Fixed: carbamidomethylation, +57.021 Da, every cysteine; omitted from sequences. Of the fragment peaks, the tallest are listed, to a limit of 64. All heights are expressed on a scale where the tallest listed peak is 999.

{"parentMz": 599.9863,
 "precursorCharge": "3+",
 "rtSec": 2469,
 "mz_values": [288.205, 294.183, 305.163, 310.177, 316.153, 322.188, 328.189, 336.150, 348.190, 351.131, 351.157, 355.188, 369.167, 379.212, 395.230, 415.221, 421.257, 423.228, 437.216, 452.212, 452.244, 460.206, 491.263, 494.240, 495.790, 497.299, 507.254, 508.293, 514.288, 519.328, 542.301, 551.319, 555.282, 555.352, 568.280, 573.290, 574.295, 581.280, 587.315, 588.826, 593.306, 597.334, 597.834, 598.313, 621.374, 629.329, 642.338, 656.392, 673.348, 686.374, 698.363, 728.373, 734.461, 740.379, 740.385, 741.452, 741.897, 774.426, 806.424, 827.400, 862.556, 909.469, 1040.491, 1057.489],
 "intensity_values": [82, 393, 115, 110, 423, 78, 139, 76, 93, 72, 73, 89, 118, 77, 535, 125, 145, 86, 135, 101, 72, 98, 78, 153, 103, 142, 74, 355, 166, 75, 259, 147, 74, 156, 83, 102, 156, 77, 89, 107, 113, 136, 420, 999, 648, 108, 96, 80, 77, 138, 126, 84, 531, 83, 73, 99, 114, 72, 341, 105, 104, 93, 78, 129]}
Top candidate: SVEVVKVTEEM(ox)KEFK, 0.99
Calculated monoisotopic mass: 1796.9230 Da; Backbone bonds with an ion: 10 of 14; Taxon: Hordeum vulgare; Measured neutral mass: 1796.937 Da
Assigned peaks: 294.183 is y2; 310.177 is internal-VEV-H2O; 316.153 is b3; 328.189 is internal-VEV; 415.221 is b4; 423.228 is y3; 514.288 is b5; 551.319 is y4; 698.363 is y5; 741.452 is b7; 741.897 is y12(2+); 774.426 is y13-CH4SO(2+); 806.424 is y13(2+); 827.400 is y6; 1057.489 is y8

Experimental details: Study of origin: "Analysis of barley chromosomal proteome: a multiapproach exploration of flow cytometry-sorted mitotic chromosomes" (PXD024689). Species: Hordeum vulgare. Sample details: strain: Morex. Protease: trypsin. Instrument = maXis.